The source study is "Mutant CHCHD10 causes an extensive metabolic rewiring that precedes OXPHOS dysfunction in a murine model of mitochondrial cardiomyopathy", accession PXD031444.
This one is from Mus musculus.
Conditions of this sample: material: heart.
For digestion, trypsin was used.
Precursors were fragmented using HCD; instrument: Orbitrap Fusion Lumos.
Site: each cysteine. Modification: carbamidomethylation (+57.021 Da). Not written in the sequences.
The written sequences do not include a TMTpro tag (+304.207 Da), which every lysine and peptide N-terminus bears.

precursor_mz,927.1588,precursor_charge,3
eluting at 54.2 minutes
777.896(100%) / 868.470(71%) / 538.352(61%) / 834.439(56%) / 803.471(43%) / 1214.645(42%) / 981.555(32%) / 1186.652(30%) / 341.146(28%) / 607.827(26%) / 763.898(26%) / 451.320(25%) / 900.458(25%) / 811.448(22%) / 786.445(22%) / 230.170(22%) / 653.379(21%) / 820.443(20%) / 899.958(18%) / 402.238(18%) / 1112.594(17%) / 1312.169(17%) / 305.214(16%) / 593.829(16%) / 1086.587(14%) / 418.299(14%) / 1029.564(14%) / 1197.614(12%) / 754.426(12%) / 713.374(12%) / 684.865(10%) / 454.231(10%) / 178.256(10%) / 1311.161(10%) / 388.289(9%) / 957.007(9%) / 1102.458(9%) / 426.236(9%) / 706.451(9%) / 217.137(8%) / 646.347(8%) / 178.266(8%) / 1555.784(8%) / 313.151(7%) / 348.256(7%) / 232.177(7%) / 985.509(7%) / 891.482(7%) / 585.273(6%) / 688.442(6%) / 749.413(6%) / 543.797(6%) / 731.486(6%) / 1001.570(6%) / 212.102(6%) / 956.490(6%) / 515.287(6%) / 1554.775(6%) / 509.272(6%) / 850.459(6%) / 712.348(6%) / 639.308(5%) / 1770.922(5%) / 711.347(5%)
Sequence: LNRDPEGQPGGELMLGGTDSK (very strong, 99%)
Theoretical neutral mass: 2778.4467 Da
Intensity explained: 75%
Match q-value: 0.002
Measured neutral mass: 2778.455 Da
Residues the ladder does not order: N2-R3, P5-E6, P9-G10
Marked peaks:
  777.896 b12++
  868.470 y6
  538.352 y2
  834.439 b13++
  803.471 b4
  1214.645 b8
  981.555 y7
  1186.652 a8
  341.146 int PGGE
  607.827 b8++
  451.320 y1
  900.458 b14++ isotope
  811.448 y5
  786.445 b4-NH3
  653.379 y3
  899.958 b14++
  402.238 b4++
  1112.594 y8
  305.214 tag ion
  1086.587 b7
  418.299 b1
  1029.564 b6
  1197.614 b8-NH3
  754.426 y4
  713.374 b11++
  684.865 b10++
  454.231 int PGGEL
  1555.784 b12 isotope
  585.273 int PGGELM
  688.442 b3
  543.797 b7++
  1001.570 a6
  212.102 int PGG
  515.287 b6++
  1554.775 b12
  850.459 y6-H2O